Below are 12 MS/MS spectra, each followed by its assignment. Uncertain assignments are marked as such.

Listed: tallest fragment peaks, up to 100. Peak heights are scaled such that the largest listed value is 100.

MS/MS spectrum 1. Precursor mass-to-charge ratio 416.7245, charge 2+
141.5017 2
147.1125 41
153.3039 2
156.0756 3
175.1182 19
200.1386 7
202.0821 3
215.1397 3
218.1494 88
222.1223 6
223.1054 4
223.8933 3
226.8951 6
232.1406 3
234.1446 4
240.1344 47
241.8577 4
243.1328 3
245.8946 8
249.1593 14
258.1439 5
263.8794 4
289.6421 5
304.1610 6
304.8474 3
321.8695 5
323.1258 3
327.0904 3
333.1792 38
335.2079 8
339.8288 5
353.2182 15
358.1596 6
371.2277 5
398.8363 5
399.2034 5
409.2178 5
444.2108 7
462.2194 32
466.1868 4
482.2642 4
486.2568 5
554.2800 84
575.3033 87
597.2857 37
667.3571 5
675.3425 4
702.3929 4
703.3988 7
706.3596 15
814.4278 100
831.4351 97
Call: EKIEDAK
Probability: 99%
Fragment assignments: y1 = 147.11, y2-18 = 200.14, IE-28 internal = 215.14, y2 = 218.15, b2-18 = 240.13, IE internal = 243.13, b2 = 258.14, y3 = 333.18, b3-18 = 353.22, IED internal = 358.16, b3 = 371.23, y4-18 = 444.21, y4 = 462.22, b4-18 = 482.26, KIED internal = 486.26, y5 = 575.30, b5-18 = 597.29, y6 = 703.40

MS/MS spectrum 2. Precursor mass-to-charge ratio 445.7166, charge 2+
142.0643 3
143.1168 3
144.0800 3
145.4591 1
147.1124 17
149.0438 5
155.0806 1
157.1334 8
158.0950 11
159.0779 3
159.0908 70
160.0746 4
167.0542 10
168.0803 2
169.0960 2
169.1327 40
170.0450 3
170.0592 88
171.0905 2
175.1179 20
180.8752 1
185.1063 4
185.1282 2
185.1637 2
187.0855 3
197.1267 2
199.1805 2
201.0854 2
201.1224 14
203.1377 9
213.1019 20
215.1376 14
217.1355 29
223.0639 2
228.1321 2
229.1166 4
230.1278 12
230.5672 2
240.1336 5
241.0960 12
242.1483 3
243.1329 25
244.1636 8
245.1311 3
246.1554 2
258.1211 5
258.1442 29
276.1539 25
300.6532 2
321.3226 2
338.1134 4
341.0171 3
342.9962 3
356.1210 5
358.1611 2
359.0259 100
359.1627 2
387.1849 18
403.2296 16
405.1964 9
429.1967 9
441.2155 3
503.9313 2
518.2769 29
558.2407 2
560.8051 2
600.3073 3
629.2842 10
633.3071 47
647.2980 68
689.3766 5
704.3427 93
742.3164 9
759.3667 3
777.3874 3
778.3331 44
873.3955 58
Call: WADLEEK
Probability: 99%
Fragment assignments: y1 = 147.11, imm W = 159.09, a2 = 230.13, b2 = 258.12, y2-18 = 258.14, y2 = 276.15, DLE internal = 358.16, y3-18 = 387.18, y3 = 405.20, ADLE internal = 429.20, y4 = 518.28, y5 = 633.31, y6 = 704.34

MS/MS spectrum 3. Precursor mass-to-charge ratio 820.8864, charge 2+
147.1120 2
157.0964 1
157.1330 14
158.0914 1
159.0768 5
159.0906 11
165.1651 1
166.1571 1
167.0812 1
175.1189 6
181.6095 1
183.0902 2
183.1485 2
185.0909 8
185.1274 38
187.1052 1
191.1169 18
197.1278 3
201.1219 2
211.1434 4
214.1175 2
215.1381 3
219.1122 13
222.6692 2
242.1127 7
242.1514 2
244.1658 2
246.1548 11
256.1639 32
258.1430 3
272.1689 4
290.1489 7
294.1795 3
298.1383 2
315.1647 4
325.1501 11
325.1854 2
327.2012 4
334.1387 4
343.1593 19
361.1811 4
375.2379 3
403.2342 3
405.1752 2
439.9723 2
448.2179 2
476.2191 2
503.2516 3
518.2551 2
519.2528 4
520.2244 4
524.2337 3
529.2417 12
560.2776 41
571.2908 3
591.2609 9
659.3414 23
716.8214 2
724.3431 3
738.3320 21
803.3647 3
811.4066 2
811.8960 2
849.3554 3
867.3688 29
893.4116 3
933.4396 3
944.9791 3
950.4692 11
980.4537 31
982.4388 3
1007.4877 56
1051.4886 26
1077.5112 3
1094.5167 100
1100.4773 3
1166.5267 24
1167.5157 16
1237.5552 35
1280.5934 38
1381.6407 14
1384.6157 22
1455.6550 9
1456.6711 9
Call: LAFAECLCRGCIDAR
Probability: 98%
Fragment assignments: a2 = 157.13, y1-17 = 158.09, y1 = 175.12, b2 = 185.13, y2 = 246.15, AFA internal = 290.15, y3 = 361.18, a4 = 375.24, b4 = 403.23, b10-17^2 = 524.23, precursor-18^2 = 811.90, y8 = 893.41, b9 = 1007.49, b11 = 1167.52, b12 = 1280.59, y13 = 1456.67

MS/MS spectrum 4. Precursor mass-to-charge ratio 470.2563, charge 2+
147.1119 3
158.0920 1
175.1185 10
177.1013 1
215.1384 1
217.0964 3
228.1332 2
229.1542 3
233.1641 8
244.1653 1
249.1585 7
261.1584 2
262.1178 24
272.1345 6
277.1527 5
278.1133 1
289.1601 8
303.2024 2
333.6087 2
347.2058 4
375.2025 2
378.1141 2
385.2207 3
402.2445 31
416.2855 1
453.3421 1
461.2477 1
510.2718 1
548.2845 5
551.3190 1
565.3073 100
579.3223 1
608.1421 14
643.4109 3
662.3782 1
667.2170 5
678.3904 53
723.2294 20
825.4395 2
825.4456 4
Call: GGFLYLNR
Probability: 99%
Fragment assignments: y1-17 = 158.09, y1 = 175.12, LN internal = 228.13, FL-28 internal = 233.16, LY-28 internal = 249.16, FL internal = 261.16, b3 = 262.12, y2-17 = 272.13, LY internal = 277.15, y2 = 289.16, a4 = 347.21, b4 = 375.20, y3-17 = 385.22, y3 = 402.24, precursor-18^2 = 461.25, y4-17 = 548.28, y4 = 565.31, y5 = 678.39

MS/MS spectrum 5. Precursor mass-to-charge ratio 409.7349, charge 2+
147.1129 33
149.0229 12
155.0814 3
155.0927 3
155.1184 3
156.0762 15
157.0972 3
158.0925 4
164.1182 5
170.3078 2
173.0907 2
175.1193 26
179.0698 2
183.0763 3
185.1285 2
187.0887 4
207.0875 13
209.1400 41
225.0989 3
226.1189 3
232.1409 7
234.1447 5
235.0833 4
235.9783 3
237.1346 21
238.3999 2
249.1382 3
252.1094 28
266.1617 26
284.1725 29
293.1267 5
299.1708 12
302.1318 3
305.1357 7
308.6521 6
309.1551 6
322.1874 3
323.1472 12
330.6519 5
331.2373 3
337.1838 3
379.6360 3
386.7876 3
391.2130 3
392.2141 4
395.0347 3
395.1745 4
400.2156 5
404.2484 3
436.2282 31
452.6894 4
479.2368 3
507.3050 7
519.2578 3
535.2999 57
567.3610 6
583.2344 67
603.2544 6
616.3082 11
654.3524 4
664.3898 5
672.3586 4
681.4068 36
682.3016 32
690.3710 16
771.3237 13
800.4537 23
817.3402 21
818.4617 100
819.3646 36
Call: HNALVHK
Probability: 99%
Fragment assignments: y1 = 147.11, b2-17 = 235.08, b2 = 252.11, y2-18 = 266.16, y2 = 284.17, NAL internal = 299.17, b3-18 = 305.14, b3 = 323.15, b4 = 436.23, a5 = 507.31, b5 = 535.30, y5 = 567.36, b6-18 = 654.35, b6 = 672.36, y6 = 681.41, precursor = 818.46

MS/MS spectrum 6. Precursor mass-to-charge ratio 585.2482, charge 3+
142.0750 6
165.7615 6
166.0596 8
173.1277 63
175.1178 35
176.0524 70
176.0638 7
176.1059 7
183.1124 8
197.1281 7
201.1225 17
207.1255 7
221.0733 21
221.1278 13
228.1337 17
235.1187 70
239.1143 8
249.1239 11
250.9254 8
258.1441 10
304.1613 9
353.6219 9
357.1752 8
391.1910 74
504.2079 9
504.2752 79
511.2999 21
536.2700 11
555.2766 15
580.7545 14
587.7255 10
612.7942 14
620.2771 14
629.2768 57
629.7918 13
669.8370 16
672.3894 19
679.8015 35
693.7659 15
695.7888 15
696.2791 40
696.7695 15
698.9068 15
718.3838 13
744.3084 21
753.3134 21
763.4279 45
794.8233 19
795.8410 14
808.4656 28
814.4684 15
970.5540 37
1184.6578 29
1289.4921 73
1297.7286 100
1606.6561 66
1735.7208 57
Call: SLSGSADENPSCGTGSER
Probability: 90%
Fragment assignments: a2 = 173.13, y1 = 175.12, b2-18 = 183.11, b2 = 201.12, LSG internal = 258.14, y2 = 304.16, y3 = 391.19, y10^2 = 504.21, y14-18^2 = 696.28, y14-17^2 = 696.77, b14-17 = 1289.49

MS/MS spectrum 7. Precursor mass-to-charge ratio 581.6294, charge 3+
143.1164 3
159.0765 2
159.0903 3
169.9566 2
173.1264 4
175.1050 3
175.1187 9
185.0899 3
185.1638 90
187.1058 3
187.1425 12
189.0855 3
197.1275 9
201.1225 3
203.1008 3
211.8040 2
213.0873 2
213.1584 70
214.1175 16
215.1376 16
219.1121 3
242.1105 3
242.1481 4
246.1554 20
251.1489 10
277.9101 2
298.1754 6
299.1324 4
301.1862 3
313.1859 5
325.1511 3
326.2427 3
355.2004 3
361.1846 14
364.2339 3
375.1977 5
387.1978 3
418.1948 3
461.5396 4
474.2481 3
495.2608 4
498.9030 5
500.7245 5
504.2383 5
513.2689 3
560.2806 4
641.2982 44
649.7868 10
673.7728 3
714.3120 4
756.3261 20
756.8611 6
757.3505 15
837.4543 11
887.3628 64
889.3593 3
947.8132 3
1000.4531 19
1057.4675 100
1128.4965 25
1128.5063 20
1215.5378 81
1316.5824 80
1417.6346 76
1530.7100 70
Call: LVLRCETSSEYSSLR
Probability: 85%
Fragment assignments: y1 = 175.12, a2 = 185.16, b2 = 213.16, b3 = 326.24, b9^2 = 495.26, b11^2 = 641.30, y13-18^2 = 756.86, y13-17^2 = 757.35, y12 = 1417.63, y13 = 1530.71

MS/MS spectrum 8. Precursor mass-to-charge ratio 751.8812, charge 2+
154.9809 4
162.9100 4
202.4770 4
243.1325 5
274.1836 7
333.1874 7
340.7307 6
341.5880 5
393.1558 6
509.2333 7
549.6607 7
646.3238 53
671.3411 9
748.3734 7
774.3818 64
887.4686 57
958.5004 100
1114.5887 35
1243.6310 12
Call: ASTEGVAIQGQQGTR
Probability: 99%
Fragment assignments: y3 = 333.19, y6 = 646.32, y7 = 774.38, y8 = 887.47, y9 = 958.50, y11 = 1114.59, y12 = 1243.63

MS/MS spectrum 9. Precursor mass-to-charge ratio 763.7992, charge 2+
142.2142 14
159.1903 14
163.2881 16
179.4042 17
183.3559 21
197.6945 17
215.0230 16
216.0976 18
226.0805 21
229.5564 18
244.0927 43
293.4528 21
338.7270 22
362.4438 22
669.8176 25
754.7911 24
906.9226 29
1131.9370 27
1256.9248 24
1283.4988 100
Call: NESSNASEEEACEK
Probability: 60%
Fragment assignments: a2 = 216.10, b2-18 = 226.08, b2 = 244.09, precursor-18^2 = 754.79, y12 = 1283.50

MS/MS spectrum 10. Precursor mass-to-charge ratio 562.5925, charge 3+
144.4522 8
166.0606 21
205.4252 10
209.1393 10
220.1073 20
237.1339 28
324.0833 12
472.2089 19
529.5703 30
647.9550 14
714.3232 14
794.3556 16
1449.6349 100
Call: VHM(+15.99)GVKCYKCDVCGK
Probability: 60%
Fragment assignments: a2 = 209.14, b2 = 237.13, y14^3 = 529.57, y13 = 1449.63

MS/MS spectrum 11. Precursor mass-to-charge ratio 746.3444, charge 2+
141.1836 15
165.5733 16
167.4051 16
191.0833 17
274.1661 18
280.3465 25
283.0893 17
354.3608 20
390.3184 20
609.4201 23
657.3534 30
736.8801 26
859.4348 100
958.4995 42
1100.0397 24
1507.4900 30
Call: M(+15.99)ADEAVCVGPAPTSK
Probability: 60%
Fragment assignments: a2 = 191.08, y7 = 657.35, y9 = 859.43, y10 = 958.50

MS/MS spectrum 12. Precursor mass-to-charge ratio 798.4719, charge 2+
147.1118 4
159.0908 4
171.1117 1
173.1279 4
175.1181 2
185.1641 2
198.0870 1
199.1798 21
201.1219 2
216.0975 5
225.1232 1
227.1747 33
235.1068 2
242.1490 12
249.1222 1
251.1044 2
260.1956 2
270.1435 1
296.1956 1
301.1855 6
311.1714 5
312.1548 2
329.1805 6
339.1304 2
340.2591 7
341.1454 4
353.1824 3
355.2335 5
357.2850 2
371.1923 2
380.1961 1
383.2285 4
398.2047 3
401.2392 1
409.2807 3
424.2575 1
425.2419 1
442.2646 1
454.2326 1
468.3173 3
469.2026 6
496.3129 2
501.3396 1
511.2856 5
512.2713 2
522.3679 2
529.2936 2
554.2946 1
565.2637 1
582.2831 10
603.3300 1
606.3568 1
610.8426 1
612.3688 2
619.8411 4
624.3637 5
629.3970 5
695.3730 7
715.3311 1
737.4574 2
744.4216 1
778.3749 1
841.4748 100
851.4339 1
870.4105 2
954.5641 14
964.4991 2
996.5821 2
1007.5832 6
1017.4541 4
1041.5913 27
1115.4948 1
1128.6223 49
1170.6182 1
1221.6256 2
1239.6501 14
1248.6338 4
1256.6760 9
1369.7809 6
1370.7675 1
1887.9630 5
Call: KALESILPTAPSAGLK
Probability: 80%
Other contenders: KAELSILPTAPSAGLK - 10%
Fragment assignments for the first candidate: y1 = 147.11, SAG-18 internal = 198.09, SAG internal = 216.10, AGL internal = 242.15, y2 = 260.20, PTA internal = 270.14, b3-17 = 296.20, SAGL internal = 329.18, LPTA internal = 383.23, b4-18 = 424.26, b4-17 = 425.24, b4 = 442.26, b5-18 = 511.29, b5-17 = 512.27, b5 = 529.29, b6-18 = 624.36, b7-18 = 737.46, y8 = 744.42, y9 = 841.47, y10 = 954.56

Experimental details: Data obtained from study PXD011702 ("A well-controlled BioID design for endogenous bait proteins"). Organism of origin: Homo sapiens. The study develops a BioID proximity-labelling design for endogenous p53 in which a T2A-BirA* module is knocked into the TP53 locus and a base editor converts T2A cleavage into a p53-BirA* fusion, giving isogenic control and bait populations. Endogenous-design samples are compared with forced overexpression of p53-BirA* and parental controls by label-free quantification after doxorubicin treatment, in biological triplicate. Proteins were subjected to digestion with trypsin. Tandem mass spectra were obtained on Q Exactive. Charge deconvolution was applied to those fragments whose charge was readable.